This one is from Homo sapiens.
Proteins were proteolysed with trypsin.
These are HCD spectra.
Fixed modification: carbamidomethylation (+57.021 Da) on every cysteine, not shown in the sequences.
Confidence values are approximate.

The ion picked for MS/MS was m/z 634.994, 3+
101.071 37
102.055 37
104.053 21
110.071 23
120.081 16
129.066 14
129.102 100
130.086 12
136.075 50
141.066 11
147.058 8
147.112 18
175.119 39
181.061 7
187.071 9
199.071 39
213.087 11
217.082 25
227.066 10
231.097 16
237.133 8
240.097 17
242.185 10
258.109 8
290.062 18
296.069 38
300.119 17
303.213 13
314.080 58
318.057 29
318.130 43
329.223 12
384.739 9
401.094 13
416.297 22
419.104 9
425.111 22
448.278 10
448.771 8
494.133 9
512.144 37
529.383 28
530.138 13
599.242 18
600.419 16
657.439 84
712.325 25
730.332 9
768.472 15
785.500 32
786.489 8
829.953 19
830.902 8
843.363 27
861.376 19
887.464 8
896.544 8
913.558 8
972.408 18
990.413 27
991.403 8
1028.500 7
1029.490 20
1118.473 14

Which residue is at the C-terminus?
That is arginine (R).

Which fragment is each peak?
y1 = 175.119; y2 = 303.213; y3 = 416.297; y4 = 529.383; y5 = 600.419; y6 = 657.439; y6²⁺ = 329.223; y7 = 785.500; y8 = 913.558; y14²⁺ = 829.953; y15²⁺ = 887.464; b6 = 730.332; b7 = 861.376; b8 = 990.413; b9 = 1118.473; y7-NH3 = 768.472; y7-NH3²⁺ = 384.739; y8-NH3²⁺ = 448.771; b2-H2O = 227.066; b5-H2O = 599.242; b6-H2O = 712.325; b7-H2O = 843.363; b8-H2O = 972.408; a1 = 102.055; a2 = 217.082; int(GA) = 129.066; int(EQ-H2O) = 240.097; int(LK) = 242.185; int(EQ) = 258.109; imm Q = 101.071; imm M = 104.053

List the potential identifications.
EDSERLMEQQGALLKR, probability 0.99